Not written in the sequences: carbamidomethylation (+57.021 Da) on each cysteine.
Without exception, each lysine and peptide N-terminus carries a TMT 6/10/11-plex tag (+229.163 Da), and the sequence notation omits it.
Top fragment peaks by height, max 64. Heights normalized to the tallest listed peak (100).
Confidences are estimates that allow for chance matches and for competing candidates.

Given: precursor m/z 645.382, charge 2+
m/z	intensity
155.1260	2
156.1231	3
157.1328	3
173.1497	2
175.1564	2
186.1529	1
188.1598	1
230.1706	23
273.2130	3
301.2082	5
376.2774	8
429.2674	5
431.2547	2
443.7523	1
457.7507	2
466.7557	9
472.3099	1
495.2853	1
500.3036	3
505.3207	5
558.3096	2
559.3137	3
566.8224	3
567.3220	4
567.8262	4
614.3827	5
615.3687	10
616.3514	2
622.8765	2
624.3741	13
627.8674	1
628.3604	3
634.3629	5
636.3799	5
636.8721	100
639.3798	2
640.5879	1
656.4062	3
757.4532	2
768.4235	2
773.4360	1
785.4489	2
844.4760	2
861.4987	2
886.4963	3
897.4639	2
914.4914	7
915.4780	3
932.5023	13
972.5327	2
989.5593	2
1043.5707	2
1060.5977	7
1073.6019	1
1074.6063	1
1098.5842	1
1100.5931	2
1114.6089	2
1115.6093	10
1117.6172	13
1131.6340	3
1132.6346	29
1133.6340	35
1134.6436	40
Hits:
  AQAREEK (near certain, 99%)
Mods: only the fixed ones
Elemental formula: C49[13C]8H98N14[15N]2O17
Backbone bonds with an ion: 6 of 6
Assignments: precursor-NH3++ 636.8721, cleaved tag 230.1706, y1 376.2774, b6 914.4914, b1 301.2082, precursor-H2O++ 636.3799, b2 429.2674, y3 634.3629, y2 505.3207, a6 886.4963, b4 656.4062, b3 500.3036, a1 273.2130, b6-NH3 897.4639, b5 785.4489, b6++ 457.7507, y6 989.5593, b5-NH3 768.4235, y3-H2O 616.3514, y6-NH3 972.5327, b4-NH3 639.3798, a5 757.4532, y5-NH3 844.4760, y5++ 431.2547, y5 861.4987, y6++ 495.2853, y4-NH3 773.4360, a3 472.3099

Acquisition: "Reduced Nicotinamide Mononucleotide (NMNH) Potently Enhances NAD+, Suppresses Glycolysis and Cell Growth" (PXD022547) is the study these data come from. The biological source of the sample is Homo sapiens. Experimental condition: material: cultured cells. Enzyme: trypsin. For these measurements the instrument was Orbitrap Fusion Lumos and fragmentation was done by HCD.